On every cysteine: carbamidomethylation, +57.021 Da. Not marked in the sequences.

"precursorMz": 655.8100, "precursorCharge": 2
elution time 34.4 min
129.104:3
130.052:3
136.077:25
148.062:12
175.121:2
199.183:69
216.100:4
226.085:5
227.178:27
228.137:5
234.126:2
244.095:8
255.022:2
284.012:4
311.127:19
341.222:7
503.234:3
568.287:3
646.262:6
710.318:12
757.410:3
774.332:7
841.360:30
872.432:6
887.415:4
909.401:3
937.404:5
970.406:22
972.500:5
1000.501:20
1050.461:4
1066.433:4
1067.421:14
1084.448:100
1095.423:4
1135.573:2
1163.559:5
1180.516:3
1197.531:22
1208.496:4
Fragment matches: y1 (148.062); y2 (311.127); y5 (710.318); y6 (841.360); y7 (970.406); y8 (1084.448); y9 (1197.531); b2 (227.178); b3 (341.222); b6 (757.410); b7 (872.432); b8 (1000.501); b9 (1163.559); y1-H2O (130.052); y8-H2O (1066.433); y8-NH3 (1067.421); y9-NH3 (1180.516); a2 (199.183); a8 (972.500); a9 (1135.573); int(NE-CO) (216.100); int(NE-H2O) (226.085); int(LN) (228.137); int(NE) (244.095); immonium Y (136.077)
Top candidate: ILNEMRDQYE
Probability: 99%
Modified residues: none
Molecular formula: C55H87N15O20S
Theoretical neutral mass: 1309.5973 Da
Mass error: +6.2 ppm
Matched intensity: 89%
Neutral mass: 1309.605 Da

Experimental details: Sample source (organism): Homo sapiens. Spectra were acquired by HCD fragmentation.